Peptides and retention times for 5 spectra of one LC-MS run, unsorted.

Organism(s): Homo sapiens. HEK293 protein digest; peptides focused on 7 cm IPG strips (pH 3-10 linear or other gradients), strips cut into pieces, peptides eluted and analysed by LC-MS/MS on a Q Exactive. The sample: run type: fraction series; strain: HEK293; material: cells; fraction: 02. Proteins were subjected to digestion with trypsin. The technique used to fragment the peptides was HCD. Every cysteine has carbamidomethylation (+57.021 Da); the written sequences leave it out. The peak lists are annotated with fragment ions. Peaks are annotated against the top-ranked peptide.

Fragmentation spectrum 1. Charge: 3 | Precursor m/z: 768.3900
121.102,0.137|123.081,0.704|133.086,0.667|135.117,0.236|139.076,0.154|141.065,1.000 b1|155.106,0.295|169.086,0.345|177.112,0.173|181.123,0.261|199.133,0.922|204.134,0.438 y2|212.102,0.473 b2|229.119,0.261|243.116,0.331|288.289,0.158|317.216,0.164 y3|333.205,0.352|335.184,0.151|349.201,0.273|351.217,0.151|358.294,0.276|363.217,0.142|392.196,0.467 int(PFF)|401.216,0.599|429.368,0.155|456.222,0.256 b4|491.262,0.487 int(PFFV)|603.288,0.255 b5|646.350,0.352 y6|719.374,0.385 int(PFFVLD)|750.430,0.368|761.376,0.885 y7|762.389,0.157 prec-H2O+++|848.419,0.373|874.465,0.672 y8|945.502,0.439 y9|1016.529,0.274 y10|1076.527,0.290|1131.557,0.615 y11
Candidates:
1) [Carbamyl]-PAPFFVLDEIDAALDNTNIGK, 99%
RT (min): 38.4

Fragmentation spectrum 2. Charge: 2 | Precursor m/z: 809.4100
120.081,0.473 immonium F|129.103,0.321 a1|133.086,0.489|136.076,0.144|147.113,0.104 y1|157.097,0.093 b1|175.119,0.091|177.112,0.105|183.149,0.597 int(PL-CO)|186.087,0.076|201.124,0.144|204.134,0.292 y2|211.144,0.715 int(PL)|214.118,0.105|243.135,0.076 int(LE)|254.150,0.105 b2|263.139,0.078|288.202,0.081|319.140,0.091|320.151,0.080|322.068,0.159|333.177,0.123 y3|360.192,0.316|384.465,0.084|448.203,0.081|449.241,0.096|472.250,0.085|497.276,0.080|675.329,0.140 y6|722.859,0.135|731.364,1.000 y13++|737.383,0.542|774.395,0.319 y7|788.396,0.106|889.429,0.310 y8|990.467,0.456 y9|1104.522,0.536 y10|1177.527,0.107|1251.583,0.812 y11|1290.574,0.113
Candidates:
1) [Carbamyl]-IPLFNTDVDNLEGK, 99%
RT (min): 33.2

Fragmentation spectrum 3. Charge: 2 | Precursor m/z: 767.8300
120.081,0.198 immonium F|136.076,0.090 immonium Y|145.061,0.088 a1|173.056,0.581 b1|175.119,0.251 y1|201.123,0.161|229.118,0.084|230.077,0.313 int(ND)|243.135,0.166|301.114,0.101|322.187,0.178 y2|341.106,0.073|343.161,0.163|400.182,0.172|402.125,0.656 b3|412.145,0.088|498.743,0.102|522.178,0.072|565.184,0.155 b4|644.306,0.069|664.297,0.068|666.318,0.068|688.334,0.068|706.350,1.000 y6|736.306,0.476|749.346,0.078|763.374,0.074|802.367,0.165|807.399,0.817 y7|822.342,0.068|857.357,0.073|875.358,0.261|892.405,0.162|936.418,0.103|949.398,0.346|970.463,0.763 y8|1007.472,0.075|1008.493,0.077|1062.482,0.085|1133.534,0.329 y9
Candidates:
1) [Carbamyl]-ENDYYTPTGEFR, 99%
RT (min): 22.5

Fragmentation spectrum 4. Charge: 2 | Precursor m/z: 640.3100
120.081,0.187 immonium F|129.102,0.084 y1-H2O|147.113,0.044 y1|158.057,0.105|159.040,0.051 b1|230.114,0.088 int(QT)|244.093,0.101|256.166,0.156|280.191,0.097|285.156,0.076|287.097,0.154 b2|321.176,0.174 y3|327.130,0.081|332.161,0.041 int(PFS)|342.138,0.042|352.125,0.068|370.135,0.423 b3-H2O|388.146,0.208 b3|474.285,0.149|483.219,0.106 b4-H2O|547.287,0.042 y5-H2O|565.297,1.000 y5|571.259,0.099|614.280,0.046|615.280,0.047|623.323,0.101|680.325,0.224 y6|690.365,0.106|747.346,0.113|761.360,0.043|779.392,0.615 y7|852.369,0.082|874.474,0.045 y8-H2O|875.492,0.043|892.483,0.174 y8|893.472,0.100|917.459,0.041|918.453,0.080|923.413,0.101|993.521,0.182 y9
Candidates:
1) [Carbamyl]-DQTIVDPFSSK, 99%
RT (min): 27.0

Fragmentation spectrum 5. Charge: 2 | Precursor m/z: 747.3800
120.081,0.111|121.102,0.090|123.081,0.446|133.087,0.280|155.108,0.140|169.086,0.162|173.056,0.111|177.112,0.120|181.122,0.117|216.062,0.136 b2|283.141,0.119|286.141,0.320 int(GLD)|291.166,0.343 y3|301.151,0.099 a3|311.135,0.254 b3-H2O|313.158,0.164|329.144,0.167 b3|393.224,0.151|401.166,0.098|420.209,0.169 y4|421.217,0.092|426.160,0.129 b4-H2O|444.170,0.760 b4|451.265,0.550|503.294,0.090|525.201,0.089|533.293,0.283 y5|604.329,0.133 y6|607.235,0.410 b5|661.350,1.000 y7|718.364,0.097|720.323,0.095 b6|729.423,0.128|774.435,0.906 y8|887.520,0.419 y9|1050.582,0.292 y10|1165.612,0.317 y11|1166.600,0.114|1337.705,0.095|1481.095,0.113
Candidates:
1) [Carbamyl]-DGLDYILGALESGK, 99%
RT (min): 36.4